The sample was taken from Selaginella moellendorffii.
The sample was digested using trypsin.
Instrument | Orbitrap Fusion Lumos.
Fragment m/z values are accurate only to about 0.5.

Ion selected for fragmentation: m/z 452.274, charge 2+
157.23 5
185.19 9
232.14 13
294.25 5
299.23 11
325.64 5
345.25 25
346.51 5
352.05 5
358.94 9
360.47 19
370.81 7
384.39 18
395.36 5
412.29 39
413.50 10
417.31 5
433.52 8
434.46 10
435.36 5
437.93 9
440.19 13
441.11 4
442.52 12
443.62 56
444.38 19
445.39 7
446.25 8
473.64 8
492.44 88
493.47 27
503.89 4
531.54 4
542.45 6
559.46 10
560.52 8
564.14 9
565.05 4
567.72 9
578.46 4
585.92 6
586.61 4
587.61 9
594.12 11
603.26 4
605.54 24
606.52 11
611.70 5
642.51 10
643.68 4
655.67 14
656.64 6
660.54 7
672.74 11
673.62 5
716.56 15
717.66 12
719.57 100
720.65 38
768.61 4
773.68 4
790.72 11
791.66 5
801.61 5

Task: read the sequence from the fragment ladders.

Precursor: m/z 452.274; charge: 2+; neutral mass: 902.533 Da.

We read the y series from the C-terminus, starting from water plus a proton (19.018):
y2 232.14: +213.12 = a gap, perhaps G + R, or N + V
y3 345.25: +113.11 = L/I
y4 492.44: +147.19 = F
y5 605.54: +113.10 = L/I
y6 719.57: +114.03 = N
y7 790.72: +71.15 = A
How far from the last y ion to MH+? 112.82 = L/I

Reading from the N-terminal end, the b series starts at a proton (1.007):
b2 185.19: +184.18 = a gap, perhaps A + L/I, or P + S
b3 299.23: +114.04 = N
b4 412.29: +113.06 = L/I
b5 559.46: +147.17 = F
MH+ minus water minus the last b ion: 326.07 = possibly Y + Y

So far the sequence reads LANLFL[213.12 Da], with masses in place of the unread parts. Read L as L or I.

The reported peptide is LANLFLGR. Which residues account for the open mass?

213.12 Da is GR, whose residues add up to 213.123.
The peptide's calculated mass is 902.534 Da.

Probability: 0.99
Peak assignments:
mz,ion
185.19,b2
232.14,y2
299.23,b3
345.25,y3
360.47,y6^2
395.36,b4-17
412.29,b4
443.62,prec-18^2
492.44,y4
493.47,y4 13C
542.45,b5-17
559.46,b5
605.54,y5
606.52,y5 13C
719.57,y6
720.65,y6 13C
790.72,y7
791.66,y7 13C